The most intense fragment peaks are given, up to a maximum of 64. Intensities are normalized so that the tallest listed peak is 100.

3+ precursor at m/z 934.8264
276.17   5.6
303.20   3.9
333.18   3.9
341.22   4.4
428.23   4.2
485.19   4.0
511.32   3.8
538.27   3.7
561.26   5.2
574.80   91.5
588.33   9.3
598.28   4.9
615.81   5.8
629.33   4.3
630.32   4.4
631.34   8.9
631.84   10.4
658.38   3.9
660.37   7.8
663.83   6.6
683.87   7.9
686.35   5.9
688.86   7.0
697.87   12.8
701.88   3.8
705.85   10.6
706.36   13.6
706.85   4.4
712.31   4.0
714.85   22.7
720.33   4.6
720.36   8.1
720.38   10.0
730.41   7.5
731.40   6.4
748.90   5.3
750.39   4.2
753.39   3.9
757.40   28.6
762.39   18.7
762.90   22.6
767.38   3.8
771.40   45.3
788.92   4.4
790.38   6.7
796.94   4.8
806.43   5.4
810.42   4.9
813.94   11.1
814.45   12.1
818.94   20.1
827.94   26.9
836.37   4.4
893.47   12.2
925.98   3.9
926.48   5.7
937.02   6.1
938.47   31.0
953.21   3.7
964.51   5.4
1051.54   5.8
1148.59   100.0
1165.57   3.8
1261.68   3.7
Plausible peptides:
1. FKTPTSSFTNFLGLIPSAYAAGLDGVK (fairly high)
Modifications: none; Matched intensity: 62%; Bonds covered: 11 of 26; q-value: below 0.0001; Precursor neutral mass: 2801.457 Da
Identified fragments: y3 (303.20), y6 (588.33), y8 (730.41), y9 (893.47), y10 (964.51), y11 (1051.54), y12 (1148.59), y12(2+) (574.80), y13 (1261.68), y13(2+) (631.34), b2 (276.17), b12(2+) (686.35), b13(2+) (714.85), b14(2+) (771.40), b15(2+) (827.94), b13-H2O(2+) (705.85), b14-H2O(2+) (762.39), b15-H2O(2+) (818.94), int PSAYAA (561.26), y13(2+) isotope (631.84), b13-H2O(2+) isotope (706.36), b14-H2O(2+) isotope (762.90)

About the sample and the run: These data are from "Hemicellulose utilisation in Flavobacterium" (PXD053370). The sample material stems from Flavobacterium sp. F52. The sample: material: whole cells; medium: minimal A medium with glucose. The proteins were cleaved with trypsin. Mass spectrometer used: Orbitrap Fusion.